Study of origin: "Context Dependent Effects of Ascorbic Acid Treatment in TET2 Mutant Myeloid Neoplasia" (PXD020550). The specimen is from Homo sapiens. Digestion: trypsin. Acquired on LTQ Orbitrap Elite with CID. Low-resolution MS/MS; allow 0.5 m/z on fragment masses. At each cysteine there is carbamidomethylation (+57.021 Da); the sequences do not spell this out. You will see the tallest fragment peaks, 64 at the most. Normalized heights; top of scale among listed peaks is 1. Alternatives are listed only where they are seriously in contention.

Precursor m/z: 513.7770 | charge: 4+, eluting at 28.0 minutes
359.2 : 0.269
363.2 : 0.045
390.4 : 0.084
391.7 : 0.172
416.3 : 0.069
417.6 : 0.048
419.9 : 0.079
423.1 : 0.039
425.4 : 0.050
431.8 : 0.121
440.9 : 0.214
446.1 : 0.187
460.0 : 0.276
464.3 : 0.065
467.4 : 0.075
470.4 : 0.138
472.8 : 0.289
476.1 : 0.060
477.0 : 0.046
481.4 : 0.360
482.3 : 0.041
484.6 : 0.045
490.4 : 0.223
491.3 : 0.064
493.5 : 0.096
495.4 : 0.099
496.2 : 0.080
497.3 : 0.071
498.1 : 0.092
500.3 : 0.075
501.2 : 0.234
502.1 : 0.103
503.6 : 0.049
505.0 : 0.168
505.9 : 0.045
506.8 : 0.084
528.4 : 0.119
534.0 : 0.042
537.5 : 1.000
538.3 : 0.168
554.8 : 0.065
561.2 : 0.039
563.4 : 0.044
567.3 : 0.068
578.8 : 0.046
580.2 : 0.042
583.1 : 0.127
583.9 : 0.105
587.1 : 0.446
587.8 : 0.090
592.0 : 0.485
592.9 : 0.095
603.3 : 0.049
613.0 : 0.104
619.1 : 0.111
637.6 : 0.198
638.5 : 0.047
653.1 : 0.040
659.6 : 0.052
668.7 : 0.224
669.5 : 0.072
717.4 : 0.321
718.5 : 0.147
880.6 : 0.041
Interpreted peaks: y(3) = 416.3, y(4) = 563.4, y(6) = 717.4, y(9)^2 = 537.5, y(10)^2 = 587.1, y(10)^3 = 391.7, y(11)^2 = 637.6, b(7)^2 = 390.4, b(8) = 880.6, b(8)^2 = 440.9, b(9)^2 = 490.4, b(10)^2 = 554.8, b(12)^2 = 668.7, b(9)-H2O^2 = 481.4, y(6) iso1 = 718.5
Putative peptide: VVHASDK(+42.01)TVEVKPGM(+15.99)K(+42.01)AR
Probability: 80%
Alternative assignments: n/a